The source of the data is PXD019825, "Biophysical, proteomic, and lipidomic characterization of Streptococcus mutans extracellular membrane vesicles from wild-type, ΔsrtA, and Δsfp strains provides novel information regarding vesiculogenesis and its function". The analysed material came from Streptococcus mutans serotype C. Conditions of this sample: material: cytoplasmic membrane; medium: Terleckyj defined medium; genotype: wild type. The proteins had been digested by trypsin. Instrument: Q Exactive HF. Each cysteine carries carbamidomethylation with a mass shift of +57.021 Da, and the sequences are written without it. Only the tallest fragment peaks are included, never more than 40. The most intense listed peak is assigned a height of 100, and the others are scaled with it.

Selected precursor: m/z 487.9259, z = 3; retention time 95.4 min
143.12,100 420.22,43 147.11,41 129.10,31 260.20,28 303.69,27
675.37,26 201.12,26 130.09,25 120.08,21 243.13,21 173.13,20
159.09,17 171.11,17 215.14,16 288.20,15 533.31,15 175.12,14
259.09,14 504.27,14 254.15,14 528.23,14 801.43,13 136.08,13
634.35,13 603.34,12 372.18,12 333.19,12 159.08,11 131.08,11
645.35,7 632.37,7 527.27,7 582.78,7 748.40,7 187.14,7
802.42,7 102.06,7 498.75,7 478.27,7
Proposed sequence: ASLEEIANTISWK, high, 99%
Formula: C65H104N16O22
Theoretical neutral mass: 1460.7511 Da
Precursor error: +3.3 ppm
Backbone bonds with an ion: 7 of 12
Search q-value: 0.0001
Measured neutral mass: 1460.756 Da
Peak assignments: 102.06 (immonium E); 129.10 (y1-H2O); 130.09 (y1-NH3); 131.08 (a2); 147.11 (y1); 159.08 (b2); 159.09 (immonium W); 254.15 (b3-H2O); 333.19 (y2); 372.18 (LEE internal); 420.22 (y3); 533.31 (y4); 634.35 (y5); 748.40 (y6); 801.43 (y7-H2O)